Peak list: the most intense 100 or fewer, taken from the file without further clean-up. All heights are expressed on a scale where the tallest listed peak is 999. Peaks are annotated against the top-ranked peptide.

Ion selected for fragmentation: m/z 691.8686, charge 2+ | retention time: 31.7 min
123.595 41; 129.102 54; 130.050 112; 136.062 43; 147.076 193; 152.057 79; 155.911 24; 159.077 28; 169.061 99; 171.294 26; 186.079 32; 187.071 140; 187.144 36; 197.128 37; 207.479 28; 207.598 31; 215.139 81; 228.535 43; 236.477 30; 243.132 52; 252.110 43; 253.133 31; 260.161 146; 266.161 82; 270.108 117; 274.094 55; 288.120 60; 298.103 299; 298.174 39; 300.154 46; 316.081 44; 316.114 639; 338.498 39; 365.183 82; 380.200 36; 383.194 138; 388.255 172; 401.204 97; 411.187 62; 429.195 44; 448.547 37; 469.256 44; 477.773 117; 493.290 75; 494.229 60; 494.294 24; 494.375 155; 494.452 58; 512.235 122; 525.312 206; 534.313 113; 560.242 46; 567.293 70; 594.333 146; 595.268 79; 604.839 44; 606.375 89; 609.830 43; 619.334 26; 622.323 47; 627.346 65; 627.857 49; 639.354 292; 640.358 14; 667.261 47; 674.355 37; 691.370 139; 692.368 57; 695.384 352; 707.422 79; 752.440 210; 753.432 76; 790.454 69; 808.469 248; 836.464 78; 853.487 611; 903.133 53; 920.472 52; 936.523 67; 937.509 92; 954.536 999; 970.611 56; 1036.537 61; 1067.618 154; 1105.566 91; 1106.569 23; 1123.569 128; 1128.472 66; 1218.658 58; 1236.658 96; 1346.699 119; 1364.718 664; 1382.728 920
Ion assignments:
y8+ 954.536
p+ 1382.728
b3+ 316.114
y7+ 853.487
b3-H2O+ 298.103
y5+ 639.354
y6+ 752.440
y4+ 525.312
y1+ 147.076
y3+ 388.255
y9+ 1067.618
y2+ 260.161
b2+ 187.071
b10+ 1123.569
b5-H2O+ 512.235
y8++ 477.773
y9++ 534.313
y1-NH3+ 130.050
b2-H2O+ 169.061
a4+ 401.204
b11+ 1236.658
y8-NH3+ 937.509
b10-H2O+ 1105.566
internal-HK 266.161
internal-IT 215.139
y7-NH3+ 836.464
internal-LNHK 493.290
y8-H2O+ 936.523
y11++ 627.346
b4-H2O+ 411.187
a3+ 288.120
y2-NH3+ 243.132
internal-GEI 300.154
b4+ 429.195
y8-NH3++ 469.256
internal-NH 252.110
b11-H2O++ 609.830
internal-IT-H2O 197.128
internal-IT-CO 187.144
a2+ 159.077
internal-LNHK M+1 494.294
b10-H2O+ M+1 1106.569
y5+ M+1 640.358
Proposed sequence: EGEITTLNHKLQ (prob. 99%)
PTMs: none; Chemical formula: C59H99N17O21; Mass error: +1.8 ppm; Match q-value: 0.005; Source protein: Bone marrow stromal antigen 2 (BST2, Q10589); Residues: 117-128; Measured neutral mass: 1381.723 Da

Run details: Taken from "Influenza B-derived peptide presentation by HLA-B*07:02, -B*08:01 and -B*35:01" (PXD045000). The sample analysed here came from Homo sapiens. Conditions of this sample: strain: C1R.B*35:01; material: B-lymphoblastoid cells; genotype: transfected with HLA-B*35:01; treatment: uninfected; extract: HLA class I peptides immunopurified with W6/32 antibody; fraction: pool 3. Note that the peptides were measured with no protease digestion. Tandem mass spectra were obtained on Q Exactive.